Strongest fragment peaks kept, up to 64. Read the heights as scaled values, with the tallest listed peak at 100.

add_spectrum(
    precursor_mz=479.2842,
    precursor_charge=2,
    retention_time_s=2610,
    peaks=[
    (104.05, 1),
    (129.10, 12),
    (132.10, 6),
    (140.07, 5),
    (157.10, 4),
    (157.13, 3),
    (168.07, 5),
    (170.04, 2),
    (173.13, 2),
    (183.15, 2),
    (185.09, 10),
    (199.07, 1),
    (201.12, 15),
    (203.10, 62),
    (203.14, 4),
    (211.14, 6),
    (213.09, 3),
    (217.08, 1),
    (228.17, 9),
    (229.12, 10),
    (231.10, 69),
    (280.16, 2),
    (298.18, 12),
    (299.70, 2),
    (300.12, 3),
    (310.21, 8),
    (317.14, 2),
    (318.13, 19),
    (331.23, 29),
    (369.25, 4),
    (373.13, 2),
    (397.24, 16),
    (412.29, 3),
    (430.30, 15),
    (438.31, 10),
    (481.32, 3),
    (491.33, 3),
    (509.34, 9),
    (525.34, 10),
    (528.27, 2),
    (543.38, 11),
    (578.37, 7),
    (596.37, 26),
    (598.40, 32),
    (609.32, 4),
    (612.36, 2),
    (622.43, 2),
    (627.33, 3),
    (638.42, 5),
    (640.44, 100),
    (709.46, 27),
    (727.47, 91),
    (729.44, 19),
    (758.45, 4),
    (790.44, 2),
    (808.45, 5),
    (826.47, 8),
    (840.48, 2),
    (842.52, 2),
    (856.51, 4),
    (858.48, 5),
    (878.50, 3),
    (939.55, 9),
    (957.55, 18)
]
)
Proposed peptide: TESPLVKAI
Estimated probability: 0.99
Mods: none
Chemical formula: C43H76N10O14
Theoretical neutral mass: 956.5542 Da
Source protein: Sterol regulatory element-binding protein 2 (SREBF2, Q12772)
Residues: 912-920
Species: Homo sapiens
Observed mass: 956.554 Da
Stretches of unproven order: none
Assigned peaks: y1 at 132.10; SP-CO internal at 157.10; PL-CO internal at 183.15; SP internal at 185.09; ES-H2O internal at 199.07; a2 at 203.10; y2 at 203.14; PL internal at 211.14; b2-H2O at 213.09; ES internal at 217.08; VK internal at 228.17; b2 at 231.10; SPL-H2O internal at 280.16; SPL internal at 298.18; b3-H2O at 300.12; PLV internal at 310.21; b3 at 318.13; y3 at 331.23; SPLV internal at 397.24; y4-H2O at 412.29; y4 at 430.30; PLVK internal at 438.31; PLVKA internal at 509.34; b5 at 528.27; y5 at 543.38; b6-H2O at 609.32; b6 at 627.33; y6 at 640.44; y7-H2O at 709.46; y7 at 727.47; b8-H2O at 808.45; b8 at 826.47; y8 at 856.51
Likely interfering peptide: DLMPRVKV (2+), giving b2 at 229.12; y5 at 598.40; y6 at 729.44; b7 at 840.48; y7 at 842.52

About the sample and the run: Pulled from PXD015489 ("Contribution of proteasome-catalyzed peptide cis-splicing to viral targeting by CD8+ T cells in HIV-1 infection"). The sample originates from Homo sapiens. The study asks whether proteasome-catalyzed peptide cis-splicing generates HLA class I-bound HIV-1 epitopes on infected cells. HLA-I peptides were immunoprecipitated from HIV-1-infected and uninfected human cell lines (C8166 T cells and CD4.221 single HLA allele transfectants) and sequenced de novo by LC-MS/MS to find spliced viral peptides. Experimental condition: strain: C8166; material: T cell line cells; treatment: HIV-1 IIIB infection; extract: HLA class I-bound peptides (W6/32 immunoprecipitation). Peptides analyzed as is, no protease digest. Data acquired on Orbitrap Fusion Lumos.